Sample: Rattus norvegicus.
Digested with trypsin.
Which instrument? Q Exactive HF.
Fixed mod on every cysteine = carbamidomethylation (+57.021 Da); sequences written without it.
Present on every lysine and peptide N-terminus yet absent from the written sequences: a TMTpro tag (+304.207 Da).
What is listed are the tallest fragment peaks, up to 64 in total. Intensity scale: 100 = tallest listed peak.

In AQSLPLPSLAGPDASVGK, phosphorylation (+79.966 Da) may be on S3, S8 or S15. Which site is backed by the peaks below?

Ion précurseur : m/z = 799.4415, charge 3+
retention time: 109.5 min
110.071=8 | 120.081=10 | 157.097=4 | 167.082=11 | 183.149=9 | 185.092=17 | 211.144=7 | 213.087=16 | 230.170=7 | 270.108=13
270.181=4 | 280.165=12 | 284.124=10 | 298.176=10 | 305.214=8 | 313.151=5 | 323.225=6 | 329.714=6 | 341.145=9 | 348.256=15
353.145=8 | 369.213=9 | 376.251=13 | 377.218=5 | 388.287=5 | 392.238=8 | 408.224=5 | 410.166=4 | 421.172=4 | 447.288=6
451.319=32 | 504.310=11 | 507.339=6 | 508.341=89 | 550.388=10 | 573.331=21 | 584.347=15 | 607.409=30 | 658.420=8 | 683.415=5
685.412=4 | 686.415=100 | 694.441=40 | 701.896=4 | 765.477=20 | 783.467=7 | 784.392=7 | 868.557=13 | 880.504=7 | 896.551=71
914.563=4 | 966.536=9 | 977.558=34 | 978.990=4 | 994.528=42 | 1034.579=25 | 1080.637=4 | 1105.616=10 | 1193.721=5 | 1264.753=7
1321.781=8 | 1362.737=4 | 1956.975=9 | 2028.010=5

Agreement with y12++ at 701.896, b4 at 784.392 and b6 at 994.528 is found for S3 but not for S8. For y4 at 694.441, y7 at 977.558 and b6 at 994.528, S3 gives a match and placement on S15 gives none. S3 is the site: AQS[+79.9663]LPLPSLAGPDASVGK.

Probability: 0.99
Ion assignments: 157.10 -> VG internal; 167.08 -> PS-H2O internal; 183.15 -> LP-CO internal; 185.09 -> PS internal; 211.14 -> LP internal; 213.09 -> PD internal; 270.11 -> GPD internal; 280.17 -> LPS-H2O internal; 284.12 -> PDA internal; 298.18 -> LPS internal; 305.21 -> cleaved tag; 341.15 -> AGPD internal; 348.26 -> a1; 369.21 -> PSLA internal; 376.25 -> b1; 451.32 -> y1; 504.31 -> b2; 508.34 -> y2; 573.33 -> b3-H3PO4; 607.41 -> y3; 686.42 -> b4-H3PO4; 694.44 -> y4; 701.90 -> y12++; 765.48 -> y5; 783.47 -> b5-H3PO4; 784.39 -> b4; 880.50 -> y6; 896.55 -> b6-H3PO4; 966.54 -> a6; 977.56 -> y7; 994.53 -> b6; 1034.58 -> y8; 1080.64 -> b8-H3PO4; 1105.62 -> y9; 1193.72 -> b9-H3PO4; 1264.75 -> b10-H3PO4; 1321.78 -> b11-H3PO4; 1362.74 -> b10